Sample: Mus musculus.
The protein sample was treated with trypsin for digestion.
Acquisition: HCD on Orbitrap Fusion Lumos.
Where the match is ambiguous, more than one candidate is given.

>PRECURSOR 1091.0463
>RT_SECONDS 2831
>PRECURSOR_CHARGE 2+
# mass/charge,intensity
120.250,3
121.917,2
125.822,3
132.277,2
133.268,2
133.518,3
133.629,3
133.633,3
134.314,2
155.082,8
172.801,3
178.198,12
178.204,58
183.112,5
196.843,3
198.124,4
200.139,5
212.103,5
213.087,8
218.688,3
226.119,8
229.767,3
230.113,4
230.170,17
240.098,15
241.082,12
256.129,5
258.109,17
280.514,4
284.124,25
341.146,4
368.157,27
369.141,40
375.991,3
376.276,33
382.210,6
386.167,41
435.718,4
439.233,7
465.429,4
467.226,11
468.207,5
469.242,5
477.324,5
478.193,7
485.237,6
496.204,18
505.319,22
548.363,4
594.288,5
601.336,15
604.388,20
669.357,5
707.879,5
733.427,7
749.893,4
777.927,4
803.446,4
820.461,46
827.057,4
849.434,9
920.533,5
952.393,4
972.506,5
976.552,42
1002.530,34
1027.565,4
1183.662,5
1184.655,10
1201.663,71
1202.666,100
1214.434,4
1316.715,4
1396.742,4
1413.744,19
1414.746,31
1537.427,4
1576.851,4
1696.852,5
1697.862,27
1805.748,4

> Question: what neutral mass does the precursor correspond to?
Computed: 2180.078 Da. Method: (m/z − 1.00728) × 2.

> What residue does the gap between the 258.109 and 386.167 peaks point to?
The gap equals 128.058 and corresponds to glutamine (Q), which has a residue mass of 128.059.

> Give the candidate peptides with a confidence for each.
- QEQVPGEPDPQGVSEVEK[TMT6plex], very strong, 99%

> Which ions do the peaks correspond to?
y1 376.276
y2 505.319
y3 604.388
y4 733.427
y5 820.461
y7 976.552
y9 1201.663
y9(2+) 601.336
y11 1413.744
y14 1696.852
b2 258.109
b3 386.167
b4 485.237
y9-18 1183.662
b2-18 240.098
b2-17 241.082
b3-18 368.157
b3-17 369.141
b4-18 467.226
b4-17 468.207
a2 230.113
internal PG 155.082
internal PQ-28 198.124
internal PD 213.087
internal PQ 226.119
internal PGE 284.124
internal DPQ 341.146
internal QVPG 382.210
internal PQGVS 469.242
internal PGEPD 496.204
internal PDPQGV 594.288
intact tag 230.170
y9 isotope 1202.666
y11 isotope 1414.746

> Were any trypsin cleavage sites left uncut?
None present.